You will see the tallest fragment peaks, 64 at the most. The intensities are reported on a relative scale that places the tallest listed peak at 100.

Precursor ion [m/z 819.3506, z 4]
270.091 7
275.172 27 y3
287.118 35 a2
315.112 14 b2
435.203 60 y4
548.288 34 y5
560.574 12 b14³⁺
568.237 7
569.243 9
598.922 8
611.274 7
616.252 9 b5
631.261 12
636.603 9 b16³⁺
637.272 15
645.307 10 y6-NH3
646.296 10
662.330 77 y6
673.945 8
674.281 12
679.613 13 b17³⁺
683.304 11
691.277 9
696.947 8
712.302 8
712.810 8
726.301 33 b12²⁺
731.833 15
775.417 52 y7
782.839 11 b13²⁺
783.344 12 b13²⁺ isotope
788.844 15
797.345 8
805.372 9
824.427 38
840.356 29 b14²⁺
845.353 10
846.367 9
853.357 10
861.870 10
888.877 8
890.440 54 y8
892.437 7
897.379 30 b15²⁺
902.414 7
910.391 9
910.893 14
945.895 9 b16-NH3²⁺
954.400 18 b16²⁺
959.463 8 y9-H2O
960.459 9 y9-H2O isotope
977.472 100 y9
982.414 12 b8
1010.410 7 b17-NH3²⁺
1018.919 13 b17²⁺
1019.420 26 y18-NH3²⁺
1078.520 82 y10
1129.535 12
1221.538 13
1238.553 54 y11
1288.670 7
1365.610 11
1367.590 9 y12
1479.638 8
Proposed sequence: [Carbamidomethyl]-C[Carbamidomethyl]PPGFTQHHTAC[Carbamidomethyl]IDNNEC[Carbamidomethyl]TSDINLC[Carbamidomethyl]GAK, probability 0.65
Measured neutral mass: 3273.373 Da

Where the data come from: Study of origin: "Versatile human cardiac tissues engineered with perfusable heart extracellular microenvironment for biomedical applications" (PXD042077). Sample organism: Sus scrofa domesticus. Conditions of this sample: material: decellularized heart extracellular matrix hydrogel. Peptides were produced with trypsin as the protease. For these measurements the instrument was Q Exactive HF and fragmentation was done by HCD.